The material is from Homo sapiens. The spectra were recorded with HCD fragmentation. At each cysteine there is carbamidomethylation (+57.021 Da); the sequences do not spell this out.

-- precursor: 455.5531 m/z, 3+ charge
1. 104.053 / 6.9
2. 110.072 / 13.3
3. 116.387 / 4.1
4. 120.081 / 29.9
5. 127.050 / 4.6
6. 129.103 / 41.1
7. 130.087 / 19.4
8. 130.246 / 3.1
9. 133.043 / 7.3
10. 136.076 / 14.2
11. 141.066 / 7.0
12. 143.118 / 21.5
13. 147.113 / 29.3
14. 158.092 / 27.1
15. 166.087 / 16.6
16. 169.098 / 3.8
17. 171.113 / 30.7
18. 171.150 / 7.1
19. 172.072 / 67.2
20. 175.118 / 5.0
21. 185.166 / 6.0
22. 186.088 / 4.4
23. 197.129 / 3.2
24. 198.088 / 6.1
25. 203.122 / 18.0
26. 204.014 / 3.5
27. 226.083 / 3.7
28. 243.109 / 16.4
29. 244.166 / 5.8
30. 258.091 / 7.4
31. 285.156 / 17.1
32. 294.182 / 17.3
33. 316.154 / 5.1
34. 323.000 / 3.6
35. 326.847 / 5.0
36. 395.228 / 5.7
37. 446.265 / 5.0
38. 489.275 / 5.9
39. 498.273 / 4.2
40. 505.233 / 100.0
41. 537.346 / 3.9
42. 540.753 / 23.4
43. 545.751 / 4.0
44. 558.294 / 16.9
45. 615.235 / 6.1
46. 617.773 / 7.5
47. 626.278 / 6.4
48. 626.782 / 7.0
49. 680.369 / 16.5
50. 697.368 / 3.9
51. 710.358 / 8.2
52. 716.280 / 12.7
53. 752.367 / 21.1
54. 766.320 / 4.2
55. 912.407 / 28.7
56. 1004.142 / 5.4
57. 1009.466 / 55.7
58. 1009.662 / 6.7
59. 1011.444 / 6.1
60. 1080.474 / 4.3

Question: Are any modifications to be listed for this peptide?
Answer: Negative.

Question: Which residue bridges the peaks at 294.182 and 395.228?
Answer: The separation is 101.046, consistent with threonine (T) at residue mass 101.048.

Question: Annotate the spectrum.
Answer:
110.072  immonium H
120.081  immonium F
129.103  y1-H2O
130.087  y1-NH3
133.043  immonium C(cam)
136.076  immonium Y
143.118  a2
147.113  y1
158.092  int(NA-CO)
169.098  int(AP)
171.113  b2
172.072  int(GN)
186.088  int(NA)
243.109  int(GNA)
258.091  int(PC)
285.156  b3
294.182  y2
395.228  y3
505.233  y8(2+)
540.753  y9(2+)
558.294  y4
615.235  int(PCGHY)
617.773  y11-NH3(2+)
626.278  y11(2+)
626.782  y11(2+) iso1
716.280  int(PCGHYT)
752.367  y6
912.407  y7
1009.466  y8

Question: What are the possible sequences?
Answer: {"LGNAPCGHYTFK": 0.99}

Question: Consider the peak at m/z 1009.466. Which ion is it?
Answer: m/z: 1009.466 | Ion: y8 | Description: the last 8 residues (PCGHYTFK), charge 1+